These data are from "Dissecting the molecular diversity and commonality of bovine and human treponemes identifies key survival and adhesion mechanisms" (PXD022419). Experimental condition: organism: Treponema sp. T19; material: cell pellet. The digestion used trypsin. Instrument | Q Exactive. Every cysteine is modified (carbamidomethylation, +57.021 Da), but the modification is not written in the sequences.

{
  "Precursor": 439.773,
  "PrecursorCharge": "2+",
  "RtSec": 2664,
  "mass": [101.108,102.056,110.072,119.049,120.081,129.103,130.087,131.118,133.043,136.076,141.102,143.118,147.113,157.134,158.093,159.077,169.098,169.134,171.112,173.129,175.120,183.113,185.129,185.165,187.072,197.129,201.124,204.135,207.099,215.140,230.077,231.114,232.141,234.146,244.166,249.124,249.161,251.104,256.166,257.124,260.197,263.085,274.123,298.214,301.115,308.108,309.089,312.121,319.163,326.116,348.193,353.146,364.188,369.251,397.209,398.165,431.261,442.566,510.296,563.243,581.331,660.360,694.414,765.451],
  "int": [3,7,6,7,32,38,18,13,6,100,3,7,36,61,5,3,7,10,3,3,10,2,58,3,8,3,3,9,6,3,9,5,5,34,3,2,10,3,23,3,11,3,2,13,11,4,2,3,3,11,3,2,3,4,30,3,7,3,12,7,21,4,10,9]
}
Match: IAIALYSK [0.99]
Modified residues: none | Calculated monoisotopic mass: 877.5273 Da | Intensity explained: 65% | Backbone bonds with an ion: 7 of 7
Peak assignments: 147.113 -> y1, 234.146 -> y2, 397.209 -> y3, 510.296 -> y4, 581.331 -> y5, 694.414 -> y6, 765.451 -> y7, 185.129 -> b2, 298.214 -> b3, 369.251 -> b4, 129.103 -> y1-H2O, 130.087 -> y1-NH3, 157.134 -> a2, 431.261 -> p-NH3++, 251.104 -> int(YS), 256.166 -> int(AIA), 348.193 -> int(ALY), 364.188 -> int(LYS), 101.108 -> immonium K, 136.076 -> immonium Y